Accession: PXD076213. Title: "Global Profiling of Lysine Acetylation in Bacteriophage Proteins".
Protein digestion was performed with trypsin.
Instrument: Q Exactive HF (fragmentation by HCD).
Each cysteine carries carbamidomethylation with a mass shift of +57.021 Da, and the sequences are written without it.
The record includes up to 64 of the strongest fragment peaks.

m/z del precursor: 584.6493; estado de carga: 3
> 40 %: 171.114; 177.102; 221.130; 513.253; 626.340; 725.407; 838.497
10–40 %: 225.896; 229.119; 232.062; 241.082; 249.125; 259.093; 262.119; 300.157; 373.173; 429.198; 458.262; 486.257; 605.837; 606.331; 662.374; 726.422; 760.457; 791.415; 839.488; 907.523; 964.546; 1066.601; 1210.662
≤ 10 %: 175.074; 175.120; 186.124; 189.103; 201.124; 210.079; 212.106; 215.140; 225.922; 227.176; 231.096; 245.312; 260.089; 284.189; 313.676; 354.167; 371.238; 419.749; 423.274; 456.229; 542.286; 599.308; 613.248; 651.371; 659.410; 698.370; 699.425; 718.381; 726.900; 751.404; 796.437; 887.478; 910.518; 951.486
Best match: AVEELGSDLIVIGSHGR [near certain]
PTMs: none | Theoretical neutral mass: 1750.9214 Da | Precursor mass error: +2.7 ppm | Intensity explained: 59% | Bonds covered: 12 of 16 | Measured neutral mass: 1750.926 Da
Assigned peaks: 171.114 -> b2; 175.120 -> y1; 201.124 -> int VE-CO; 227.176 -> int LI; 229.119 -> int VE; 231.096 -> int EE-CO; 241.082 -> int EE-H2O; 259.093 -> int EE; 260.089 -> int GSD; 300.157 -> b3; 313.676 -> y6++; 373.173 -> int LGSD; 419.749 -> y8++; 429.198 -> b4; 456.229 -> y4; 513.253 -> y5; 542.286 -> b5; 599.308 -> b6; 605.837 -> y12++; 626.340 -> y6; 662.374 -> y13++; 718.381 -> y14-NH3++; 725.407 -> y7; 726.900 -> y14++; 791.415 -> y15++; 838.497 -> y8; 1066.601 -> y10; 1210.662 -> y12